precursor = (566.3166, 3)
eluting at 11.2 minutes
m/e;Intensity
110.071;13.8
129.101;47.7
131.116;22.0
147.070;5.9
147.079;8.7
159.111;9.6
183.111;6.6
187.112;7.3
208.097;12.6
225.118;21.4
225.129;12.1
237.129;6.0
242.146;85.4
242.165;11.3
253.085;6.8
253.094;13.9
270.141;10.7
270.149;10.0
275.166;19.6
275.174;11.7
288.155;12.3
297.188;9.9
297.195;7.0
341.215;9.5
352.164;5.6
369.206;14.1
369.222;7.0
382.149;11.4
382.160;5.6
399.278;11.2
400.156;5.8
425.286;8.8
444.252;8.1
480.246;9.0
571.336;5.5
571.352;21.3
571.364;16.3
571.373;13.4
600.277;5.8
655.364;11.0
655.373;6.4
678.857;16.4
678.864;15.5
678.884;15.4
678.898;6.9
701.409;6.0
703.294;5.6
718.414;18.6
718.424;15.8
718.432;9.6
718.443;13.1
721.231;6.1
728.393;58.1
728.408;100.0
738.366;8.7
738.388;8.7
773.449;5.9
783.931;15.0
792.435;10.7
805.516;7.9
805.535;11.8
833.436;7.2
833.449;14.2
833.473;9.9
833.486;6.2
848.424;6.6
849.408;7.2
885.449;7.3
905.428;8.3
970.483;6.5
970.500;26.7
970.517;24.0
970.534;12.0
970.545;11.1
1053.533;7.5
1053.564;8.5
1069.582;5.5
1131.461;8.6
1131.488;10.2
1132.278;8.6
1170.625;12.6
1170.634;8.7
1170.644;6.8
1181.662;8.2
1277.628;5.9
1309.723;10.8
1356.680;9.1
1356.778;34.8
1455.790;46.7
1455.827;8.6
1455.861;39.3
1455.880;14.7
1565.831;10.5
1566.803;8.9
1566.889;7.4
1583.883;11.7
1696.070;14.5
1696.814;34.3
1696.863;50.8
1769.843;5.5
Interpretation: IQVSVTVHDFPAKKQ, 0.99
Share of listed intensity explained: 37%
Bonds covered: 11 of 14
Taxon: Bos taurus
Order not fixed by the main ion series: S4-V5, P11-K13
Assigned peaks: 147.08 [y1] | 275.17 [y2] | 571.35 [y5] | 718.42 [y6] | 833.45 [y7] | 970.52 [y8] | 1069.58 [y9] | 1170.63 [y10] | 1356.68 [y12] | 678.86 [y12++] | 1455.79 [y13] | 728.41 [y13++] | 1583.88 [y14] | 792.44 [y14++] | 242.15 [b2] | 341.22 [b3] | 701.41 [y6-NH3] | 1565.83 [y14-H2O] | 1566.80 [y14-NH3] | 783.93 [y14-NH3++] | 225.12 [b2-NH3] | 1277.63 [b12-NH3] | 270.14 [int(SVT-H2O)] | 288.16 [int(SVT)] | 297.20 [int(PAK)] | 352.16 [int(VHD)] | 400.16 [int(HDF)] | 425.29 [int(PAKK)] | 110.07 [imm H]

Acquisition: The biological source of the sample is Homo sapiens. Experimental condition: run type: fraction series; strain: IHW09060; material: HLA-homozygous B lymphoblastoid cells; medium: RPMI with 15% fetal bovine serum and sodium pyruvate; extract: HLA-DQ-bound peptides (SPVL3 antibody affinity eluate); fraction: RP-HPLC fraction 19. Undigested sample; no protease applied. Instrument: TripleTOF 5600.